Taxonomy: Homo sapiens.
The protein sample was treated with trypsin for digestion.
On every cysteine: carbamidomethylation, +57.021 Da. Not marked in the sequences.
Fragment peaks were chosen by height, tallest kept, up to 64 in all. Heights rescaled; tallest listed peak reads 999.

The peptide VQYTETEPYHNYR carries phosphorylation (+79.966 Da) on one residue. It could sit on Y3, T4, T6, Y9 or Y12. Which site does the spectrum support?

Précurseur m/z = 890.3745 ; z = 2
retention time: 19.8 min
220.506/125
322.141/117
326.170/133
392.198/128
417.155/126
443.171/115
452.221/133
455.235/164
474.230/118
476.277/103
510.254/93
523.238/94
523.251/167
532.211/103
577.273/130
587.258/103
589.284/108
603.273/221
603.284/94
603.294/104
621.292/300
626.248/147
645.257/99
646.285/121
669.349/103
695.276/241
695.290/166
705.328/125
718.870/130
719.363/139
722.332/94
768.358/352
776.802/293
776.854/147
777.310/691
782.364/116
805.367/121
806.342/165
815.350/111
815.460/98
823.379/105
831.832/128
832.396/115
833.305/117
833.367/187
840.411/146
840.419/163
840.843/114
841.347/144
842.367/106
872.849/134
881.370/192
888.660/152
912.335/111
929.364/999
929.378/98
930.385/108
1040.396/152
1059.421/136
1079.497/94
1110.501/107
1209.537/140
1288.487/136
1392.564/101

Localized to Y9: VQYTETEPY(+79.97)HNYR. Ion(s) b6 at 722.332 and y6 at 929.364: match for Y9, no match for T6. Evidence: y3 at 452.221 and y4 at 589.284. Fits Y9. Does not fit Y12. The ion evidence from b5 at 621.292, y6 at 929.364 and y9 at 1288.487 matches a modified Y9 and not a modification on T4.

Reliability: very strong, 98%
Annotated peaks:
y3: 452.221
b4-H2O: 474.230
y4: 589.284
b5-H2O: 603.273
b5: 621.292
y10++: 695.276
b6: 722.332
y11++: 776.802
y12-H2O++: 831.832
b7-H2O: 833.367
y12++: 840.843
y12++ 13C: 841.347
precursor-H2O++: 881.370
y6-NH3: 912.335
y6: 929.364
y7-H2O: 1040.396
y9: 1288.487